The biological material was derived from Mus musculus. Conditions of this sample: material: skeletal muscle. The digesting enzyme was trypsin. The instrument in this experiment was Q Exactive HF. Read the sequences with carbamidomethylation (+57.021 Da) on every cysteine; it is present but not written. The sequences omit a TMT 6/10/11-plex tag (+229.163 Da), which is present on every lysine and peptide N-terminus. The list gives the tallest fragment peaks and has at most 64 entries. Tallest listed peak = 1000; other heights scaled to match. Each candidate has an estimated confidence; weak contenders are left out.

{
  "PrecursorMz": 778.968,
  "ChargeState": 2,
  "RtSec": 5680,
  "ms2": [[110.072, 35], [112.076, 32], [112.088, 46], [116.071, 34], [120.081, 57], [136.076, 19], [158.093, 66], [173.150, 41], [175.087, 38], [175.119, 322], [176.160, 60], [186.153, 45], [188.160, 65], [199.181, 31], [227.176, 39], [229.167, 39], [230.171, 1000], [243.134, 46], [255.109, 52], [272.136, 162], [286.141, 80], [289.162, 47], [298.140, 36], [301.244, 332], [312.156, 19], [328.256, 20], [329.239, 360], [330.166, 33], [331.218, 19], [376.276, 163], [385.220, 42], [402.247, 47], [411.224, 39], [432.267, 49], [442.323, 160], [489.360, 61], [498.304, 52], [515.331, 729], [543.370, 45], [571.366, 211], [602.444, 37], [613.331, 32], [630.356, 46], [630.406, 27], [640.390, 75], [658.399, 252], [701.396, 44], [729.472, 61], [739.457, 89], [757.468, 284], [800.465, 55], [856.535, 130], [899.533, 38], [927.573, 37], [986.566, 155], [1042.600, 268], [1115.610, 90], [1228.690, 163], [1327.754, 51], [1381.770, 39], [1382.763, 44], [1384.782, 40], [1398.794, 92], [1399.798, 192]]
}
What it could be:
1) VLESVVADLLNR | very high
Modifications: only the fixed ones; Calculated monoisotopic mass: 1555.9136 Da; Share of listed intensity explained: 80%; Bond coverage: 11 of 11; Organism: Mus musculus; Measured neutral mass: 1555.921 Da; Stretches of unproven order: none
Annotation:
  112.088 Imm-R-NH3
  158.093 y1-NH3+
  175.119 y1+
  199.181 internal-LL-CO
  227.176 internal-LL
  230.171 intact tag
  243.134 internal-LE
  272.136 y2-NH3+
  286.141 internal-VAD
  289.162 y2+
  301.244 a1+
  312.156 internal-LES-H2O
  329.239 b1+
  330.166 internal-LES
  385.220 y3-NH3+
  402.247 y3+
  442.323 b2+
  498.304 y4-NH3+
  515.331 y4+
  543.370 a3+
  571.366 b3+
  613.331 y5-NH3+
  630.356 y5+
  630.406 a4+
  640.390 b4-H2O+
  658.399 b4+
  701.396 y6+
  729.472 a5+
  739.457 b5-H2O+
  757.468 b5+
  800.465 y7+
  856.535 b6+
  899.533 y8+
  927.573 b7+
  986.566 y9+
  1042.600 b8+
  1115.610 y10+
  1228.690 y11+